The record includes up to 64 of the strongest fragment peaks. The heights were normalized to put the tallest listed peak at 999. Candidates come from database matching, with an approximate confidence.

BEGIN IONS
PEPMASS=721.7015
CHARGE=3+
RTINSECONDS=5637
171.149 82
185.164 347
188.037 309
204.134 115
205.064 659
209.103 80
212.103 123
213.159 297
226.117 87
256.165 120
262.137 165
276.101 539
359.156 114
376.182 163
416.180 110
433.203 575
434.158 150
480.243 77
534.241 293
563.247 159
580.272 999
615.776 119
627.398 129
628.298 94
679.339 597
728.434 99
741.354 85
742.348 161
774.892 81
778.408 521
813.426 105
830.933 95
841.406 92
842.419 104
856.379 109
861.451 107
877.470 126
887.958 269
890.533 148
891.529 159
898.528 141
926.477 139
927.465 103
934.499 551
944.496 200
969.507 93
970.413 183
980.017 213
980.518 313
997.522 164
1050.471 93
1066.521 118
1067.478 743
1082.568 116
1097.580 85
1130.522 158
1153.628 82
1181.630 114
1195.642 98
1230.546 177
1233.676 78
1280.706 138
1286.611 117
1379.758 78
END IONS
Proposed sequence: GM(ox)ALNLERDNVGVVVFGNDK
Assignment confidence: confident
Molecular formula: C92H151N27O31S | Theoretical neutral mass: 2162.0790 Da | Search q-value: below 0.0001 | Residues the ladder does not order: G1-M2, L6-N10, D19-K20
Peak identities:
b(2) 205.064
b(3)-CH4SO 212.103
internal-VGV 256.165
y(2) 262.137
b(3) 276.101
y(3)-NH3 359.156
y(3) 376.182
y(4)-NH3 416.180
y(4) 433.203
y(5)-NH3 563.247
y(5) 580.272
y(6) 679.339
y(7) 778.408
y(15)²⁺ 830.933
y(8) 877.470
y(16)²⁺ 887.958
y(9) 934.499
y(17)²⁺ 944.496
y(18)²⁺ 980.017
y(18)²⁺ 13C 980.518
b(10)-CH4SO 1066.521
b(10) 1130.522
b(12) 1286.611

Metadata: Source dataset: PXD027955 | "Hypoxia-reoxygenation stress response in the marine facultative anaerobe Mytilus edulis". Species: Mytilus edulis. The sample: material: digestive gland mitochondria; extract: phosphoprotein enrichment; treatment: hypoxia-reoxygenation (10 min anoxia, 15 min reoxygenation). The protein sample was treated with trypsin for digestion. These spectra were measured on Q Exactive.